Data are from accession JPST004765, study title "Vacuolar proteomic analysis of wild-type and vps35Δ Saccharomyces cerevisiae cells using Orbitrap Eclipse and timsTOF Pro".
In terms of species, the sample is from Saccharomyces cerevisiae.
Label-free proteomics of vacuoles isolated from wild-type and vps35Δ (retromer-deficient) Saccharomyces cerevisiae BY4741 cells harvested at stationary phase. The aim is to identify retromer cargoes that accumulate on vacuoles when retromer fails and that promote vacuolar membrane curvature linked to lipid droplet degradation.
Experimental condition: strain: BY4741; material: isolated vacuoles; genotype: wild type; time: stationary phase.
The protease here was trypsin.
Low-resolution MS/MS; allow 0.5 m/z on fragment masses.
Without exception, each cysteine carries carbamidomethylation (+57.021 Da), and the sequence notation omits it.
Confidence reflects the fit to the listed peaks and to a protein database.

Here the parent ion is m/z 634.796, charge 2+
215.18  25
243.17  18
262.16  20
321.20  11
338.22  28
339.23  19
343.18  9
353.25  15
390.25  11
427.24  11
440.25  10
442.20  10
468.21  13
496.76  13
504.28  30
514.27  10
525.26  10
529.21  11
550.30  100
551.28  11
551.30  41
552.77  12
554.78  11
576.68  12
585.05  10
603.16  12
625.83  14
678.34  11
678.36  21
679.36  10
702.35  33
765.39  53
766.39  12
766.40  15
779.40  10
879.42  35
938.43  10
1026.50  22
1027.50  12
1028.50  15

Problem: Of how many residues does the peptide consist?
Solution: Its length is 10 residues.

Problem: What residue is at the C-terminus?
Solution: Arginine, R.

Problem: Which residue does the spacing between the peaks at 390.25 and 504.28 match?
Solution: For a gap of 114.03, the match is asparagine (N), with residue mass 114.04.

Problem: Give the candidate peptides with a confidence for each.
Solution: LEFNSQPDYR, confident, 99%

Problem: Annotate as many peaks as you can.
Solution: y4 at 550.30, y6 at 765.39, y7 at 879.42, b6-NH3 at 702.35, b4 at 504.28, y2 at 338.22, a2 at 215.18, y8 at 1026.50, y5 at 678.36, b2 at 243.17, p-H2O^2+ at 625.83, y8 M+1 at 1027.50, y6 M+1 at 766.39, y2-NH3 at 321.20, b3 at 390.25, y4 M+1 at 551.28, y7^2+ at 440.25, y5 M+1 at 679.36

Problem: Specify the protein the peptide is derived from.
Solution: Ketol-acid reductoisomerase, mitochondrial (ILV5, P06168), residues 356 to 365.

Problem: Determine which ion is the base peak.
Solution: The peak at m/z 550.30 is assigned to y4, which represents the last 4 residues (PDYR), charge 1+.

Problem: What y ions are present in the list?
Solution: y2, y4, y5, y6, y7 and y8.

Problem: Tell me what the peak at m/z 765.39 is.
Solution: Ion: y6. m/z: 765.39. Corresponds to the last 6 residues (SQPDYR), charge 1+.